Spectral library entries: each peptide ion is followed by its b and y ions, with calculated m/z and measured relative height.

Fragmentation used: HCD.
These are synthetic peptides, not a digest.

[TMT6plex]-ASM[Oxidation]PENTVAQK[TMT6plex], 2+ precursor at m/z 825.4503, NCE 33
- 301.207 (59) b1
- 376.276 (58) y1
- 388.239 (47) b2
- 504.334 (39) y2
- 535.275 (67) b3
- 558.317 (11) y8++
- 575.371 (74) y3
- 674.440 (28) y4
- 761.370 (11) b5
- 775.488 (23) y5
- 889.530 (27) y6
- 976.461 (12) b7
- 1018.573 (6) y7
- 1075.529 (9) b8
- 1115.626 (100) y8
- 1146.566 (7) b9
- 1274.625 (7) b10
- 1349.693 (8) y10

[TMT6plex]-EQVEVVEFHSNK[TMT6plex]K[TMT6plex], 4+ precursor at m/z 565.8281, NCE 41
- 357.894 (13) y5+++
- 359.213 (15) b1
- 367.270 (3) y2++
- 376.276 (11) y1
- 406.917 (1) y6+++
- 424.292 (14) y3++
- 467.808 (68) y4++
- 482.954 (1) y8+++
- 487.271 (61) b2
- 536.337 (39) y5++
- 586.340 (46) b3
- 609.872 (24) y6++
- 674.393 (21) y7++
- 715.382 (100) b4
- 723.927 (11) y8++
- 733.534 (2) y2
- 773.461 (3) y9++
- 814.451 (41) b5
- 837.983 (2) y10++
- 847.577 (4) y3
- 913.519 (14) b6
- 934.609 (8) y4
- 1042.562 (10) b7
- 1071.667 (1) y5
- 1189.630 (3) b8

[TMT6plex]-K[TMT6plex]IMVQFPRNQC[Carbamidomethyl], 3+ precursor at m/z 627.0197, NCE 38
- 179.048 (25) y1
- 294.218 (49) b1++
- 307.107 (2) y2
- 337.656 (1) y5++
- 350.760 (52) b2++
- 411.190 (1) y6++
- 416.280 (89) b3++
- 421.150 (4) y3
- 465.814 (45) b4++
- 529.843 (100) b5++
- 577.251 (3) y4
- 587.428 (10) b1
- 603.378 (41) b6++
- 651.904 (6) b7++
- 674.304 (38) y5
- 700.512 (4) b2
- 729.955 (1) b8++
- 821.372 (19) y6
- 831.553 (6) b3
- 930.621 (5) b4
- 949.431 (18) y7
- 1048.499 (13) y8
- 1058.680 (5) b5
- 1179.540 (13) y9
- 1205.748 (2) b6
- 1292.624 (9) y10

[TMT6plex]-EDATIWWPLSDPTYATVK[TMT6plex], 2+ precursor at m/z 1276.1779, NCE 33
- 359.213 (10) b1
- 376.276 (50) y1
- 474.240 (36) b2
- 475.344 (15) y2
- 545.277 (18) b3
- 576.392 (23) y3
- 646.325 (57) b4
- 647.429 (16) y4
- 710.898 (4) y11++
- 759.409 (100) b5
- 803.938 (3) y12++
- 810.492 (7) y5
- 911.540 (2) y6
- 945.488 (93) b6
- 1008.593 (93) y7
- 1123.620 (8) y8
- 1131.567 (50) b7
- 1210.652 (11) y9
- 1323.736 (3) y10
- 1341.704 (2) b9
- 1420.788 (46) y11
- 1543.763 (7) b11
- 1606.868 (7) y12
- 1792.947 (2) y13

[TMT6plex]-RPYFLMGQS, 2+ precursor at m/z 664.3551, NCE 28
- 234.108 (5) y2
- 291.130 (6) y3
- 386.271 (14) b1
- 397.232 (3) b4++
- 422.170 (6) y4
- 453.774 (12) b5++
- 519.294 (22) b6++
- 535.254 (2) y5
- 547.805 (14) b7++
- 611.834 (100) b8++
- 793.456 (3) b4
- 906.540 (8) b5
- 942.439 (5) y8
- 1037.580 (13) b6
- 1094.602 (9) b7

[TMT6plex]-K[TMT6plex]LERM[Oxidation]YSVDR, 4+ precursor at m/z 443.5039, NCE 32
- 175.119 (100) y1
- 290.146 (11) y2
- 294.218 (11) b1++
- 329.223 (39) b4+++
- 350.760 (15) b2++
- 378.235 (3) b5+++
- 389.214 (30) y3
- 415.281 (46) b3++
- 461.600 (3) b7+++
- 471.727 (5) y7++
- 476.246 (54) y4
- 494.623 (7) b8+++
- 532.966 (36) b9+++
- 592.790 (3) y9++
- 639.310 (25) y5

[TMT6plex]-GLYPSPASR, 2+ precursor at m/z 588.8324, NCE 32
- 175.119 (39) y1
- 262.151 (4) y2
- 287.192 (20) b1
- 400.276 (50) b2
- 430.241 (12) y4
- 517.273 (5) y5
- 563.339 (100) b3
- 614.326 (73) y6
- 660.392 (6) b4
- 747.424 (84) b5
- 777.389 (44) y7
- 890.473 (18) y8
- 915.514 (26) b7
- 1002.546 (28) b8

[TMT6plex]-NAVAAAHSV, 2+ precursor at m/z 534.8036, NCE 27
- 205.118 (6) y2
- 342.177 (20) y3
- 413.214 (4) y4
- 415.250 (2) b2
- 432.748 (100) b7++
- 476.264 (92) b8++
- 484.251 (3) y5
- 514.319 (6) b3
- 555.289 (3) y6
- 585.356 (7) b4
- 656.393 (19) b5
- 727.430 (81) b6

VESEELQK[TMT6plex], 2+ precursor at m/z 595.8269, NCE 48
- 229.118 (50) b2
- 316.150 (6) b3
- 376.276 (100) y1
- 504.334 (73) y2
- 617.418 (31) y3
- 746.461 (13) y4
- 962.536 (5) y6

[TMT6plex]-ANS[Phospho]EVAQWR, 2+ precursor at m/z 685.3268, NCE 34
- 175.119 (100) y1
- 301.207 (58) b1
- 361.198 (34) y2
- 415.250 (38) b2
- 489.257 (20) y3
- 560.294 (49) y4
- 659.362 (48) y5
- 711.291 (7) b4
- 788.405 (35) y6
- 810.360 (18) b5
- 881.397 (12) b6
- 1009.455 (14) b7
- 1195.535 (3) b8

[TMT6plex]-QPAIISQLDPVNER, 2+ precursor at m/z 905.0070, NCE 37
- 175.119 (12) y1
- 304.162 (2) y2
- 358.229 (42) b1
- 418.204 (2) y3
- 455.282 (2) b2
- 526.319 (12) b3
- 614.326 (100) y5
- 639.403 (13) b4
- 729.353 (1) y6
- 752.487 (6) b5
- 839.519 (3) b6
- 967.577 (2) b7
- 1057.527 (3) y9
- 1170.611 (3) y10
- 1195.688 (6) b9
- 1283.695 (1) y11
- 1451.785 (8) y13

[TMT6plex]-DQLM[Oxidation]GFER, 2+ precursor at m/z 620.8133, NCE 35
- 175.119 (100) y1
- 304.162 (6) y2
- 345.197 (62) b1
- 451.230 (3) y3
- 473.256 (44) b2
- 508.251 (21) y4
- 586.340 (49) b3
- 733.375 (7) b4
- 790.397 (11) b5
- 896.429 (4) y7
- 937.465 (3) b6
- 1066.508 (5) b7

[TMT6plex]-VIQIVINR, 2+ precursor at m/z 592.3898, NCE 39
- 175.119 (78) y1
- 289.162 (14) y2
- 329.239 (83) b1
- 402.246 (10) y3
- 442.323 (40) b2
- 501.314 (19) y4
- 570.381 (90) b3
- 614.398 (14) y5
- 683.465 (100) b4
- 742.457 (37) y6
- 782.534 (78) b5
- 855.541 (92) y7
- 895.618 (15) b6
- 1009.661 (18) b7